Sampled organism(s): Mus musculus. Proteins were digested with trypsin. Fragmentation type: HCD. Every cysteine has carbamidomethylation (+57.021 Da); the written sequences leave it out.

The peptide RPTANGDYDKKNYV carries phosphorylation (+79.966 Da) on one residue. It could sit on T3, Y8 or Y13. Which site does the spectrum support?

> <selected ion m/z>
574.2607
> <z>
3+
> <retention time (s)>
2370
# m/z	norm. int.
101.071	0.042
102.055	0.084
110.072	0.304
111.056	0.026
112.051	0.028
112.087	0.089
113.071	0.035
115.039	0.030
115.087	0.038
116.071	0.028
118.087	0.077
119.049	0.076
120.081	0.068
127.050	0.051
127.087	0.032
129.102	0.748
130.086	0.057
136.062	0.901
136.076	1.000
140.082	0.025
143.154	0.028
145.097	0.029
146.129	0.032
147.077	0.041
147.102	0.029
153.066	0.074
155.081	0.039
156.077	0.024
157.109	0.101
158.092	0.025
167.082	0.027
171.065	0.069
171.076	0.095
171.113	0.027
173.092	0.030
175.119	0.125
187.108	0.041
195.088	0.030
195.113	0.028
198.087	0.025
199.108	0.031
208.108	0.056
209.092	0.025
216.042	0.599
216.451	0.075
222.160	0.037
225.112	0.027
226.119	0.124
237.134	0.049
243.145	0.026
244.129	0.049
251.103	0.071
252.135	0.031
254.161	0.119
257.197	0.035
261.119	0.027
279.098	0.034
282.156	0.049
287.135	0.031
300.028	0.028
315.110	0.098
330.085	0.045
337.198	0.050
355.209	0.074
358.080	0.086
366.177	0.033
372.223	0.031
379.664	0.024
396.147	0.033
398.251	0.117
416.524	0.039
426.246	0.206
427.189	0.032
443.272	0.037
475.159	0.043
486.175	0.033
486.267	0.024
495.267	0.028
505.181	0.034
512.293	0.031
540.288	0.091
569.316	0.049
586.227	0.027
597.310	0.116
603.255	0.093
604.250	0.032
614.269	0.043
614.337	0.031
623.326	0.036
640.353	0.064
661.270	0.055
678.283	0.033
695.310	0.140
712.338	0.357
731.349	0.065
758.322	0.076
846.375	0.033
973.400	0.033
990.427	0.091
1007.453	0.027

It is Y13, and not Y8, that fits y4 at 603.255, y5 at 731.349 and b9 at 990.427. Y13 fits b4 at 426.246, b6 at 597.310 and b7 at 712.338; the alternative, T3, fails to. The peptide is RPTANGDYDKKNY(+79.97)V, with the modification on Y13.

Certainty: very high
What each peak is:
y1: 118.09
y3: 475.16
y4: 603.26
y5: 731.35
y5^2+: 366.18
y6: 846.38
b2: 254.16
b3: 355.21
b4: 426.25
b5: 540.29
b6: 597.31
b7: 712.34
b9: 990.43
y4-17: 586.23
b2-17: 237.13
b3-18: 337.20
b7-17: 695.31
b9-17: 973.40
a4: 398.25
a5: 512.29
a6: 569.32
internal-TAN: 287.14
internal-DKK: 372.22
internal-KNY(+79.97): 486.18
internal-DKKN: 486.27
internal-KKNY(+79.97): 614.27
immonium R-17: 112.09
immonium Y: 136.08
immonium Y(ph): 216.04